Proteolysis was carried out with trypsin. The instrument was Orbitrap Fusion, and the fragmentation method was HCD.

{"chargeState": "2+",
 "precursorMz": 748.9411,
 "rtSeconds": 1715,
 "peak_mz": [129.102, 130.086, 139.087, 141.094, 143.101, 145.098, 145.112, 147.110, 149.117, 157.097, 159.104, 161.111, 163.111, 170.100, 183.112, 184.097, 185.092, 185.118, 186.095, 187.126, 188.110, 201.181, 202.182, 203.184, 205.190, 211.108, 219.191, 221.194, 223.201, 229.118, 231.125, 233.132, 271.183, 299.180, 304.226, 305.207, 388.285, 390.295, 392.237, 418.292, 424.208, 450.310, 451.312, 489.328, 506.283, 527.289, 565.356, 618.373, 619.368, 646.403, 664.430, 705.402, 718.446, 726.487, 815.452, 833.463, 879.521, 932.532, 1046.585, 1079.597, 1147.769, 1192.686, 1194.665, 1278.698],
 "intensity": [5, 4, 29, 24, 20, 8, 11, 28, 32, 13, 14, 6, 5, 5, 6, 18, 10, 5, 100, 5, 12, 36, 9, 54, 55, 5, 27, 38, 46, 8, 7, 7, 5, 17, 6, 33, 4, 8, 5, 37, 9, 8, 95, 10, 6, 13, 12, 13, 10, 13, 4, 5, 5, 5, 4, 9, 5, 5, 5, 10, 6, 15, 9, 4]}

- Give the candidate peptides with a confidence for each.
  (+304.21)-IAESQVNK(+304.21)
How sure: very high
Could also be: none

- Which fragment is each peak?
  {"390.30": "a1", "418.29": "b1", "451.31": "y1", "489.33": "b2", "565.36": "y2", "618.37": "b3", "664.43": "y3", "705.40": "b4", "815.45": "b5-18", "833.46": "b5", "879.52": "y5", "932.53": "b6", "1046.59": "b7", "1079.60": "y7"}

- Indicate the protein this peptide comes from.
  Myosin-2 (MYH2, Q9TV63), residues 1916 to 1923; number of other genes with the same peptide: 49.

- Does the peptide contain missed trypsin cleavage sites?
  Missed sites: 0.